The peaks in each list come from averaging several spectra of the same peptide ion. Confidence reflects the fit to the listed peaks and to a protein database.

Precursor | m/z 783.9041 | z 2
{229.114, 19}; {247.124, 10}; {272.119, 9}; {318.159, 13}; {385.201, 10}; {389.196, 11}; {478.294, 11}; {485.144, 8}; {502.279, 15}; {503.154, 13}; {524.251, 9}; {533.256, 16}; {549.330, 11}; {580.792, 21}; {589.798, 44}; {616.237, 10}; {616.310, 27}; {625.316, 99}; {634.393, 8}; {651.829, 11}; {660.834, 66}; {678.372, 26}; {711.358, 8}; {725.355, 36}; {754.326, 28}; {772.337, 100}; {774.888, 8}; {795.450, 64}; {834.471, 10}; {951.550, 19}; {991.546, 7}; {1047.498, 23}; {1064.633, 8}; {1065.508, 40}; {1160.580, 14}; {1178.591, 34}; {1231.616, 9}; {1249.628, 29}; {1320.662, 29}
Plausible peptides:
1. EEDELRPPVLAAEV [99%]
PTMs: none
Elemental formula: C68H111N17O25
Assigned peaks: 247.124 -> y2+, 318.159 -> y3+, 389.196 -> y4+, 502.279 -> y5+, 795.450 -> y8+, 951.550 -> y9+, 1064.633 -> y10+, 503.154 -> b4+, 616.237 -> b5+, 772.337 -> b6+, 1065.508 -> b9+, 533.256 -> b9++, 1178.591 -> b10+, 589.798 -> b10++, 1249.628 -> b11+, 625.316 -> b11++, 1320.662 -> b12+, 660.834 -> b12++, 725.355 -> b13++, 229.114 -> y2-H2O+, 485.144 -> b4-H2O+, 754.326 -> b6-H2O+, 1047.498 -> b9-H2O+, 524.251 -> b9-H2O++, 1160.580 -> b10-H2O+, 580.792 -> b10-H2O++, 1231.616 -> b11-H2O+, 616.310 -> b11-H2O++, 651.829 -> b12-H2O++, 774.888 -> precursor-H2O++, 272.119 -> AAE internal, 385.201 -> LAAE internal, 478.294 -> PPVLA internal, 549.330 -> PPVLAA internal

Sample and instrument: organism=Zea mays. Precursor fragmentation: CID.